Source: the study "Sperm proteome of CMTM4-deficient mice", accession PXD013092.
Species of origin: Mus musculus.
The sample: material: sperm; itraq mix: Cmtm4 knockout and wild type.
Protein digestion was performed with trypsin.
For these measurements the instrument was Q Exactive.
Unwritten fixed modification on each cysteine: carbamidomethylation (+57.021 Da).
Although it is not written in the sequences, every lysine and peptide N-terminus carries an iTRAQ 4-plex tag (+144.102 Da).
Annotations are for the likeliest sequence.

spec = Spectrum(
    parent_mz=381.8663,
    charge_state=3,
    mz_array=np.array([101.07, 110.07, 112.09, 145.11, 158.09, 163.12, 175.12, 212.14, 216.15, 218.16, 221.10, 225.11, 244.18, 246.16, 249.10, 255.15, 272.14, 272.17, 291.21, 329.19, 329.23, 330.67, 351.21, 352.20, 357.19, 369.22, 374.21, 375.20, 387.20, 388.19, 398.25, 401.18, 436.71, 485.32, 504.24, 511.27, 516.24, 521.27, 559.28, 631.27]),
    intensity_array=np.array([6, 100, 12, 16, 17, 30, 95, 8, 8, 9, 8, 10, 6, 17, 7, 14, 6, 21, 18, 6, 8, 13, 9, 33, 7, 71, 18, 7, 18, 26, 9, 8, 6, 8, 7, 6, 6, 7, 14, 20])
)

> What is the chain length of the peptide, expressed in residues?
It contains 8 residues.

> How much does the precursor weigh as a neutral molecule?
The value is 1142.577 Da, the product of (m/z − 1.00728) and 3.

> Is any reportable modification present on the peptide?
Nope.

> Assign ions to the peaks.
- 112.09: imm(R-NH3)
- 145.11: cleaved tag
- 158.09: y1-NH3
- 175.12: y1
- 218.16: a1
- 246.16: b1
- 255.15: y2-NH3
- 272.14: int. RD
- 272.17: y2
- 330.67: b4 2+
- 351.21: y3-H2O
- 352.20: y3-NH3
- 357.19: b2-H2O
- 369.22: y3
- 375.20: b2
- 388.19: b5 2+
- 401.18: int. ERD
- 436.71: b6 2+
- 504.24: b3

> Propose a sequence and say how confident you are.
1) TEERDPPR (almost certain, 99%)

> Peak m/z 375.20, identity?
m/z 375.20 is assigned as b2, that is, the first 2 residues (TE), charge 1+.

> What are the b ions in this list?
b1, b2, b3, b4, b5 and b6.